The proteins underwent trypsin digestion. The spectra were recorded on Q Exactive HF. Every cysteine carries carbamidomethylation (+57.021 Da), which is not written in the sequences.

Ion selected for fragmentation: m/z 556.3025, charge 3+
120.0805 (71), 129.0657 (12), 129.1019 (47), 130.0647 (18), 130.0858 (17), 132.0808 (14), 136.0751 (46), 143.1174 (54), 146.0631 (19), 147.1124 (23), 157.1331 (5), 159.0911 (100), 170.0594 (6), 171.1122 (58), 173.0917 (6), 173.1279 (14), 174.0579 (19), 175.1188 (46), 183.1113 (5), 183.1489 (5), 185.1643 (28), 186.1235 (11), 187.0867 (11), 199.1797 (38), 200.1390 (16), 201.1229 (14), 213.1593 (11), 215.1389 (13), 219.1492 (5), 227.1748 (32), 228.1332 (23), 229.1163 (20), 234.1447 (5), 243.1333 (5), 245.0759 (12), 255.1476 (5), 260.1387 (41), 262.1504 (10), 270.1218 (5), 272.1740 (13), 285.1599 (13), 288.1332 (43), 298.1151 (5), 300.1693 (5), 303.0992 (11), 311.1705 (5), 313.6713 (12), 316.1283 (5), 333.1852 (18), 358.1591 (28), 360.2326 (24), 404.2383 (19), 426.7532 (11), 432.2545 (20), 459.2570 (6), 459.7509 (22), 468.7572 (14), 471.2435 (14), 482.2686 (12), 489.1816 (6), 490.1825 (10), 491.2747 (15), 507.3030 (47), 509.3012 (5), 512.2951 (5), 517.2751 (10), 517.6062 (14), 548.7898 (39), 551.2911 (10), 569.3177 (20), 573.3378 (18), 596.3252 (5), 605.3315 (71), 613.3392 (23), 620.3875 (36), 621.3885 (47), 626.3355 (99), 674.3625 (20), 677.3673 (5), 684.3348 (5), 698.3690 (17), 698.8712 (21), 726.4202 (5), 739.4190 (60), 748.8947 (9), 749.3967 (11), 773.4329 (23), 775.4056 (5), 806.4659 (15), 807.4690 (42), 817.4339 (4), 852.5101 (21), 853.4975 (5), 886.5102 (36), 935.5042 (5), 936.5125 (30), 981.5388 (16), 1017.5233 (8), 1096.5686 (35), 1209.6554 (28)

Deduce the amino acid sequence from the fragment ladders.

The precursor has m/z 556.3025 and charge 3+, which gives a neutral mass of 1665.886 Da.

Reading from the C-terminal end, the y series starts at water plus a proton (19.018):
y1 175.1188: +156.1010 = R
y2 262.1504: +87.0316 = S
y3 333.1852: +71.0348 = A
y4 432.2545: +99.0693 = V
y5 569.3177: +137.0632 = H
y6 626.3355: +57.0178 = G
y7 739.4190: +113.0835 = L/I
y8 852.5101: +113.0911 = L/I
y9 981.5388: +129.0287 = E
y10 1096.5686: +115.0298 = D
y11 1209.6554: +113.0868 = L/I
Delta mass, final y ion to intact peptide (MH+): 457.24 = residues not identified by this step

These singly charged ions give only part of the sequence: <457.24>LDELLGHVASR. L = Leu or Ile.

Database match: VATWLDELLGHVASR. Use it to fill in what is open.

457.24 = VATW (calculated 457.233)
The peptide's calculated mass is 1665.884 Da.

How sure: very strong, 99%
Explained peaks: 143.1174 is a2, 159.0911 is imm(W), 171.1122 is b2, 175.1188 is y1, 262.1504 is y2, 285.1599 is y5^2, 313.6713 is y6^2, 333.1852 is y3, 358.1591 is LDE internal, 426.7532 is y8^2, 432.2545 is y4, 471.2435 is LDEL internal, 482.2686 is y9-H2O^2, 491.2747 is y9^2, 548.7898 is y10^2, 569.3177 is y5, 596.3252 is y11-H2O^2, 605.3315 is y11^2, 626.3355 is y6, 698.3690 is y12^2, 698.8712 is y12^2 13C, 739.4190 is y7, 748.8947 is y13^2, 749.3967 is y13^2 13C, 775.4056 is y14-H2O^2, 852.5101 is y8, 981.5388 is y9, 1096.5686 is y10, 1209.6554 is y11